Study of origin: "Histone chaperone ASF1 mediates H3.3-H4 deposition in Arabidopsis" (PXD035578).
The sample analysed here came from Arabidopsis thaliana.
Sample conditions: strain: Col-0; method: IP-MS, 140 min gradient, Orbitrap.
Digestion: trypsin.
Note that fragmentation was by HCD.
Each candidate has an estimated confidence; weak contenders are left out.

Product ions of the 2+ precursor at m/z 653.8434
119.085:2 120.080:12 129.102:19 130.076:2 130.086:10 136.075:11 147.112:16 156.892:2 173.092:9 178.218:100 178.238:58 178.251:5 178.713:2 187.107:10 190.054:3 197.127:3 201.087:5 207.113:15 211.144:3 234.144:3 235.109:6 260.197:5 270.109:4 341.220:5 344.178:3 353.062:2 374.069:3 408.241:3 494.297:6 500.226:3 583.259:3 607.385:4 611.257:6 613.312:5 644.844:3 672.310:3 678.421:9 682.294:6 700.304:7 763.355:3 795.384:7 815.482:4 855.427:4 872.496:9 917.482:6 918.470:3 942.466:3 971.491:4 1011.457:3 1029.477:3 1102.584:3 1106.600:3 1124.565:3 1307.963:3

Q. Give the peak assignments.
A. y1 +K at 147.11; y2 +I at 260.20; y4 +FS at 494.30; y5 +I at 607.39; y6 +A at 678.42; y7 +H at 815.48; y7^2 at 408.24; y8 +G at 872.50; y10 +SF at 1106.60; b2 +EA at 201.09; b7 at 700.30; y1-18 at 129.10; y1-17 at 130.09; b3-18 at 270.11; b6-18 at 611.26; b7-18 at 682.29; b8-18 at 795.38; b10-18 at 1029.48; a2 at 173.09; a7 at 672.31; prec-18^2 at 644.84; imm(F) at 120.08

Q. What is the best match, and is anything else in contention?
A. EASFGHAIFSIK
Assignment confidence: firm, 99%
Close rivals: n/a

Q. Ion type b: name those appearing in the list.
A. b2 and b7.

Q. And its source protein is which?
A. Purple acid phosphatase 10 (PAP10, Q9SIV9), residues 416 to 427 (other genes whose proteins hold it: 2).

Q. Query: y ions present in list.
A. y1, y2, y4, y5, y6, y7, y8 and y10.

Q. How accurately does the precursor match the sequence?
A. Since the calculated m/z is 653.8431, the error works out to +0.4 ppm.